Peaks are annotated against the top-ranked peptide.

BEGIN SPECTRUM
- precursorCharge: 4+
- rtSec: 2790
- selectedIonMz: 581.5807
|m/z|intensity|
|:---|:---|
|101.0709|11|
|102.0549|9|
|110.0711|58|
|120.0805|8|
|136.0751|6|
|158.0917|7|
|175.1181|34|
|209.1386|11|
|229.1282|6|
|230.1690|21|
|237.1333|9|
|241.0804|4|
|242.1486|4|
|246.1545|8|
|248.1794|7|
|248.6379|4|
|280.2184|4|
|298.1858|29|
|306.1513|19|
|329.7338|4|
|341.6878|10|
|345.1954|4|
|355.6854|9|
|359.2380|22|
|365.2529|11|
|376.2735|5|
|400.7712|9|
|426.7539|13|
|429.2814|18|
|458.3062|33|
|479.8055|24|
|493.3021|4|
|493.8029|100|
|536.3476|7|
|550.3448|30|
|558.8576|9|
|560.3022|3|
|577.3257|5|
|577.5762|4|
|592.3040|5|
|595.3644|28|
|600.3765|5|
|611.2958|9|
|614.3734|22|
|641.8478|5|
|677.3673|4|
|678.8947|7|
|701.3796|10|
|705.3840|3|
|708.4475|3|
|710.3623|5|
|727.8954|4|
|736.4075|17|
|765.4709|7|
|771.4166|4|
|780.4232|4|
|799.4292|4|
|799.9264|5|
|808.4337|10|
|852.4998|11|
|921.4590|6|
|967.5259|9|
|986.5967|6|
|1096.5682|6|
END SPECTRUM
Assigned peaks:
175.1181	y1+
246.1545	y2+
359.2380	y3+
458.3062	y4+
595.3644	y5+
298.1858	y5++
708.4475	y6+
765.4709	y7+
852.4998	y8+
426.7539	y8++
967.5259	y9+
1096.5682	y10+
329.7338	b2++
365.2529	b3++
400.7712	b4++
429.2814	b5++
986.5967	b6+
493.8029	b6++
550.3448	b7++
614.3734	b8++
678.8947	b9++
736.4075	b10++
808.4337	b12++
158.0917	y1-NH3+
229.1282	y2-NH3+
727.8954	b10-NH3++
771.4166	b11-NH3++
799.4292	b12-H2O++
799.9264	b12-NH3++
577.3257	precursor-NH3++++
209.1386	internal HV-CO
237.1333	internal HV
242.1486	internal LQ
101.0709	imm(Q)
102.0549	imm(E)
110.0711	imm(H)
230.1690	tag ion
577.5762	precursor-NH3++++ M+1
Suggested sequence: [TMT6plex]-K[TMT6plex]AAAGELQEDSGLHVLAR (secure, 99%)
Molecular formula: C95[13C]8H173N27[15N]2O31
Calculated mass: 2322.3061 Da
Error: -5.3 ppm
Intensity explained: 77%
Cleavages seen: 16 of 17
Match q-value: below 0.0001
Organism: Mus musculus
Observed mass: 2322.294 Da
Order taken from the database: K1-A2

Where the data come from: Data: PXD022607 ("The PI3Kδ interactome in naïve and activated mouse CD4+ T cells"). The sample was prepared from Mus musculus. Experimental condition: material: CD4+ T cell blasts; extract: streptavidin affinity purification; mixed: p110δ-AviTag vs control pull-down, unstimulated vs TCR-stimulated. For digestion, trypsin was used. Spectra were recorded on Q Exactive Plus using HCD fragmentation.